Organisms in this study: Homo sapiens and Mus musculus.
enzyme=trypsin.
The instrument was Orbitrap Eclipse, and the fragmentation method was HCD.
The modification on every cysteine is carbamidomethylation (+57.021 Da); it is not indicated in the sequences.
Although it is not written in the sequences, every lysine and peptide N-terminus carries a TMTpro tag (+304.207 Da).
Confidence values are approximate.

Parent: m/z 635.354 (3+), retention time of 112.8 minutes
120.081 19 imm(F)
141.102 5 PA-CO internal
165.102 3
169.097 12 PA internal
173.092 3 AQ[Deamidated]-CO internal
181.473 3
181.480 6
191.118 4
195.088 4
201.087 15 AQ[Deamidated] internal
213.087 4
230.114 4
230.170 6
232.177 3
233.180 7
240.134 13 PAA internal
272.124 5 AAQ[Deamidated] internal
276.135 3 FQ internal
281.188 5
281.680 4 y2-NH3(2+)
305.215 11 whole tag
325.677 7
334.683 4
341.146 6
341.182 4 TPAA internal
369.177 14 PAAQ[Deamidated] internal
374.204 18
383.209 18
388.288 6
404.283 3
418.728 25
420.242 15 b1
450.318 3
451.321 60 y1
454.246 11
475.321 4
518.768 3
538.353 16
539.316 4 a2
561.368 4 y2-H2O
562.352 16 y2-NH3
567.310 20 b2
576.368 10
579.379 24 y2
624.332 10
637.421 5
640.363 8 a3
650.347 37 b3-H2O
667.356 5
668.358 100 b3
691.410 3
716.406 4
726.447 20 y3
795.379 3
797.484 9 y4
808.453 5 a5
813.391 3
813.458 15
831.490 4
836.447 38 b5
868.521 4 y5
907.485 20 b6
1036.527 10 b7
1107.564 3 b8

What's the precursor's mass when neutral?
Applying (m/z − 1.00728) × 3 yields 1903.040 Da.

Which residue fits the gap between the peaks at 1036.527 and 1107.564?
Spacing 71.037 -> alanine (A), residue mass 71.037.

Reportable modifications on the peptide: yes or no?
Yes, the peptide has deamidation on Q7.

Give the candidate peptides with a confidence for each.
{"DFTPAAQ[Deamidated]AAFQK": 0.99}

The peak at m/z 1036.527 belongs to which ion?
m/z 1036.527 is assigned as b7, that is, the first 7 residues (DFTPAAQ), charge 1+.

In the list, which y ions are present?
y1, y2, y3, y4 and y5.